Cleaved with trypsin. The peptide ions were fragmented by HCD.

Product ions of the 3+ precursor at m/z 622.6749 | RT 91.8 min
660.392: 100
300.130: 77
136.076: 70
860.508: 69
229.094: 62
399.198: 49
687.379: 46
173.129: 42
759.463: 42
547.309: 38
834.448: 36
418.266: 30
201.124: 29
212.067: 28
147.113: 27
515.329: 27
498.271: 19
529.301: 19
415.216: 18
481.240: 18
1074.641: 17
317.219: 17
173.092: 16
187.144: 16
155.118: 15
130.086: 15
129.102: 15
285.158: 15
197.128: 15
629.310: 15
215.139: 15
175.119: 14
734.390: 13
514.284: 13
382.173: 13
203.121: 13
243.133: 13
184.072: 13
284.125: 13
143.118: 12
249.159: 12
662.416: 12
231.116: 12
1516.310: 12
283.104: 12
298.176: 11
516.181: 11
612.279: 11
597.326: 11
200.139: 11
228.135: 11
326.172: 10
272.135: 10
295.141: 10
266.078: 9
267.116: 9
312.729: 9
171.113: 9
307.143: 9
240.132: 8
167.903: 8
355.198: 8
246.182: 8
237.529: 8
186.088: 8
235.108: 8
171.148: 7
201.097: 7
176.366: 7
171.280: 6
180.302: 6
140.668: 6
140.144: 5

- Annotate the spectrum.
  y1 +K 147.113; y2 +V 246.182; y3 +A 317.219; y4 +T 418.266; y5 +E 547.309; y6 +L 660.392; y7 +V 759.463; y8 +T 860.508; y10 +TL 1074.641; b2 +NN 229.094; b3 +A 300.130; b4 +V 399.198; b5 +V 498.271; b6 +M 629.310; y1-H2O 129.102; y1-NH3 130.086; y4-NH3(2+) 201.124; y5-H2O 529.301; b2-NH3 212.067; b3-NH3 283.104; b4-NH3 382.173; b5-NH3 481.240; b6-NH3 612.279; a2 201.097; a3 272.135; internal AV-CO 143.118; internal AV 171.113; internal TA 173.092; internal NA 186.088; internal TL-CO 187.144; internal TL-H2O 197.128; internal VM-CO 203.121; internal TL 215.139; internal VM 231.116; internal LE 243.133; internal NAV 285.158; internal LETA 415.216; imm(Y) 136.076

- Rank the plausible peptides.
    NNAVVMYTLTVLETAVK (high, 99%)